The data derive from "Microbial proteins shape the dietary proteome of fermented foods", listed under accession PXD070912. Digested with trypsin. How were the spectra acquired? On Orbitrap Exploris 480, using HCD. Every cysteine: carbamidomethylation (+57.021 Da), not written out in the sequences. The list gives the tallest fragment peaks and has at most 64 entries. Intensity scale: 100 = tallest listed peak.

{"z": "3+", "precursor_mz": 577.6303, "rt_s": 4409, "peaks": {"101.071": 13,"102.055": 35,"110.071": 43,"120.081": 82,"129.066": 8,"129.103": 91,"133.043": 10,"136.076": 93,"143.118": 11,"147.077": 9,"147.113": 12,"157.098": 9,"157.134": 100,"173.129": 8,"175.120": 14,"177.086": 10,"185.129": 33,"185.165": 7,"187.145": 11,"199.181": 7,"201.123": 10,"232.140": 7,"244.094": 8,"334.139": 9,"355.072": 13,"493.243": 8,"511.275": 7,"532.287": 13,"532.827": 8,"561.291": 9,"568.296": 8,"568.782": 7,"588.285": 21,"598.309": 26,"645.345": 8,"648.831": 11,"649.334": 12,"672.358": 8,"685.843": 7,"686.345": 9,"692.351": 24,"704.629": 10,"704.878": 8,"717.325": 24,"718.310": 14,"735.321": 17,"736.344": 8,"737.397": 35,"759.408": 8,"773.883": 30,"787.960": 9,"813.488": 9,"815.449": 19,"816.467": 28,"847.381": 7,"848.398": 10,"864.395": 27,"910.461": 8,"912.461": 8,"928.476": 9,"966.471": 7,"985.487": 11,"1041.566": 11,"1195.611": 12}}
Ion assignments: 102.055 (immonium E), 110.071 (immonium H), 136.076 (immonium Y), 157.134 (a2), 177.086 (y2), 185.129 (b2), 493.243 (y8^2), 598.309 (y10^2), 648.831 (y11^2), 649.334 (b11^2), 692.351 (y12^2), 704.878 (b12-NH3^2), 717.325 (y6-H2O), 718.310 (y6-NH3), 735.321 (y6), 773.883 (y13^2), 848.398 (y7), 985.487 (y8), 1195.611 (y10)
Match: ALYSTPIHIWDKETG (0.99)
Monoisotopic mass: 1729.8675 Da | Neutral mass: 1729.869 Da